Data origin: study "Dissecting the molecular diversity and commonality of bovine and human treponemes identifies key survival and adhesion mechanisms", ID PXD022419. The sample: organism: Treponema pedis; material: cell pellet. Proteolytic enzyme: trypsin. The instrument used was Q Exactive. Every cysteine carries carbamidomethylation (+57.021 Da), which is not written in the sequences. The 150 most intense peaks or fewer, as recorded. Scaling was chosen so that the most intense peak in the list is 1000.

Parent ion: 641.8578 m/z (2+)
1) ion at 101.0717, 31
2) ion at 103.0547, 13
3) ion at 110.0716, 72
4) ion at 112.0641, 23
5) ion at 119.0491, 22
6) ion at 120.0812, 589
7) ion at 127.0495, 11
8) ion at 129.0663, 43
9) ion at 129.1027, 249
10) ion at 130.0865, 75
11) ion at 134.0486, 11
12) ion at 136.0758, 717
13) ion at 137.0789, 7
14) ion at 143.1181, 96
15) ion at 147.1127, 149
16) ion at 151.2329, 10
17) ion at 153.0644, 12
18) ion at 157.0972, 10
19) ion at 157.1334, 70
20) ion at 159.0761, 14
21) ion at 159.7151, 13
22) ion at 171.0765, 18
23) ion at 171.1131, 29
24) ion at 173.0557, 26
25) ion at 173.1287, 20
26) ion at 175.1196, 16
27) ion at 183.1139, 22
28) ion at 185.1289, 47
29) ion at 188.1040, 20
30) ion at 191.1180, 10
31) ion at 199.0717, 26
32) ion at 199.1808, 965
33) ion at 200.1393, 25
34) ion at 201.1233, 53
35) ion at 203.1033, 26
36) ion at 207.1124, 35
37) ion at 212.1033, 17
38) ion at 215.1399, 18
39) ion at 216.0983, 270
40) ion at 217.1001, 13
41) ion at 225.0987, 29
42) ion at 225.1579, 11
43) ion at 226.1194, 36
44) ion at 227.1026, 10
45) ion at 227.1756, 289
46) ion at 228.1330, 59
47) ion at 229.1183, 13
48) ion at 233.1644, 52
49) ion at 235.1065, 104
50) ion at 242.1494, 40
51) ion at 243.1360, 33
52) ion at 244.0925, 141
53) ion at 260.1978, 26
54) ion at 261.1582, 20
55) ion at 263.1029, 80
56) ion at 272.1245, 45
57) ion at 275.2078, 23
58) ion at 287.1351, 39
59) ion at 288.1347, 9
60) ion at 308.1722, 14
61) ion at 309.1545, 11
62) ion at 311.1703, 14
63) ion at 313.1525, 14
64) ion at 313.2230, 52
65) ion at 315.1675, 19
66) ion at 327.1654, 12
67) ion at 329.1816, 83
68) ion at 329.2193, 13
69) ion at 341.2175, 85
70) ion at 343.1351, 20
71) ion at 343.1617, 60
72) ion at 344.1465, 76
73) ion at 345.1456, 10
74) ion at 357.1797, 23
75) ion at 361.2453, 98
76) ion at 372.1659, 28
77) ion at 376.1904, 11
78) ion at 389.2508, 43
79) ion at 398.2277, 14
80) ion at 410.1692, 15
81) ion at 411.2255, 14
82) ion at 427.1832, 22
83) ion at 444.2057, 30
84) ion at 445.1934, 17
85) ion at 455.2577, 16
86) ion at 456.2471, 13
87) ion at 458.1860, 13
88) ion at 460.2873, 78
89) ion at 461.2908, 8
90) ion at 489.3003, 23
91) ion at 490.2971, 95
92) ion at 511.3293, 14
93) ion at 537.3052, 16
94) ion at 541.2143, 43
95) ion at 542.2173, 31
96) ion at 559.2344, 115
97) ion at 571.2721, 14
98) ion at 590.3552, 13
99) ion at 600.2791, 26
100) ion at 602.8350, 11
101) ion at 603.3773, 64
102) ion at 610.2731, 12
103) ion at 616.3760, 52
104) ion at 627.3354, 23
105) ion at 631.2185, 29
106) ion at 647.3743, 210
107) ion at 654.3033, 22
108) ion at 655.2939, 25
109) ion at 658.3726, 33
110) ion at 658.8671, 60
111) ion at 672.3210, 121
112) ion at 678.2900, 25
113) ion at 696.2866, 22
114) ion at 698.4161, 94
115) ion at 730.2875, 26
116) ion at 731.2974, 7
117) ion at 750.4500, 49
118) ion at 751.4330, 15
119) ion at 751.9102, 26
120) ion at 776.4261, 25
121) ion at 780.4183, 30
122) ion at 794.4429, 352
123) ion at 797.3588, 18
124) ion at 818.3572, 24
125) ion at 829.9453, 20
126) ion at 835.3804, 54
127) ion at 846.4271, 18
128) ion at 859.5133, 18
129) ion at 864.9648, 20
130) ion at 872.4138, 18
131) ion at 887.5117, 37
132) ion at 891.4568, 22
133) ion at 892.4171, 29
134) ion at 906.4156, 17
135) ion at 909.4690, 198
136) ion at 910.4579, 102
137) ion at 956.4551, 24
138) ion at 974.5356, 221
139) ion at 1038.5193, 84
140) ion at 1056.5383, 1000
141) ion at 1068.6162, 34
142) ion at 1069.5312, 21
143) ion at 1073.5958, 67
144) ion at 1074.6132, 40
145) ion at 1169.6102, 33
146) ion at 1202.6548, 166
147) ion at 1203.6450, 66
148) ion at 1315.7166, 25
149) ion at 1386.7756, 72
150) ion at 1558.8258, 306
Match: LIFDFGTQTLK (0.99)
PTMs: none; Molecular formula: C61H95N13O17; Theoretical neutral mass: 1281.6969 Da; Bonds covered: 9 of 10; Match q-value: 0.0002; From protein: Protein translocase subunit SecD (secD, S5ZWP1); Protein positions: 566-576; Observed mass: 1281.701 Da; Order not fixed by the main ion series: none
Peak assignments:
1056.5383 → y_9
199.1808 → a_2
120.0812 → immonium F
794.4429 → y_7
227.1756 → b_2
129.1027 → y_1-H2O
647.3743 → y_6
909.4690 → y_8
147.1127 → y_1
235.1065 → int. FD-CO
361.2453 → y_3
1038.5193 → y_9-H2O
263.1029 → int. FD
130.0865 → y_1-NH3
233.1644 → int. IF-CO
287.1351 → int. GTQ
101.0717 → immonium Q
260.1978 → y_2
776.4261 → y_7-H2O
489.3003 → y_4
891.4568 → y_8-H2O
261.1582 → int. IF
215.1399 → int. TL
410.1692 → int. FDF
159.0761 → int. GT
590.3552 → y_5
376.1904 → int. IFD
Likely co-fragmented peptide: TNIDDIYAVGDAIEVSHFITNKK, charge 4, m/z 641.58; its peaks: b_2 216.0983, y_2 275.2078, b_3 329.1816, y_3 389.2508, y_4 490.2971, b_5 559.2344, b_6 672.3210, y_6 750.4500, b_7 835.3804, y_7 887.5117, b_8 906.4156, y_10 1202.6548, y_12 1386.7756, y_14 1558.8258